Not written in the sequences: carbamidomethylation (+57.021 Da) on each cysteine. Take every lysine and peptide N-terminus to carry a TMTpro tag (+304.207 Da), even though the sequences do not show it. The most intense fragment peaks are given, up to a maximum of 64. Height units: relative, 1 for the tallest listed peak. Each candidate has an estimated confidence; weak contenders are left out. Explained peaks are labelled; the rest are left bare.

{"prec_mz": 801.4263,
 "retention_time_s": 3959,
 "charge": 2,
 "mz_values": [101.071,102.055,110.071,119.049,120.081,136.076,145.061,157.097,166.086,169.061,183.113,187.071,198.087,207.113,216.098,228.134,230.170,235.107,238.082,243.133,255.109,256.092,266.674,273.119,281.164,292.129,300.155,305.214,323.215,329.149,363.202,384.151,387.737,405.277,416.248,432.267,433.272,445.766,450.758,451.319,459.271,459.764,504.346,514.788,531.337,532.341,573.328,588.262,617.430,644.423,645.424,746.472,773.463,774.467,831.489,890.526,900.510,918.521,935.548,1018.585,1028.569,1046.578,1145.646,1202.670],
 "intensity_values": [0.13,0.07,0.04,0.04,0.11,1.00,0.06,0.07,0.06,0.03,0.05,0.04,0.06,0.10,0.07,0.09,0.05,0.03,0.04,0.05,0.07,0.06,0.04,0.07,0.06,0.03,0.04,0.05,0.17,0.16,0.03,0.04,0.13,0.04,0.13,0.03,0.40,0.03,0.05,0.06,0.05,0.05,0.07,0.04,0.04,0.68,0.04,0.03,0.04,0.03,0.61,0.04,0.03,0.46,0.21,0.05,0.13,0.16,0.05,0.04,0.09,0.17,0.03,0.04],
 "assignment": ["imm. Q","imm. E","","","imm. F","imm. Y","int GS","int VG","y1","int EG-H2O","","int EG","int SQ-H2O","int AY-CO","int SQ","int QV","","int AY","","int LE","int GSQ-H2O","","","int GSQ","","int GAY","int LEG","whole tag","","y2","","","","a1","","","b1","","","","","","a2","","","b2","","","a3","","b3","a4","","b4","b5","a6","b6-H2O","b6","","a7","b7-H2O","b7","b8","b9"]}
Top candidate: QVLEGSQVGAYF 0.99
Modifications: only the fixed ones
Theoretical neutral mass: 1600.8422 Da
Error: -2.6 ppm
Intensity explained: 80%
Bond coverage: 11 of 11
Stretches of unproven order: none

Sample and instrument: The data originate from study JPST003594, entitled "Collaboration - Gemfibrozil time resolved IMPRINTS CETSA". Sample from Homo sapiens. Enzyme: trypsin. Mass spectrometer: Q Exactive. Fragmentation method: HCD.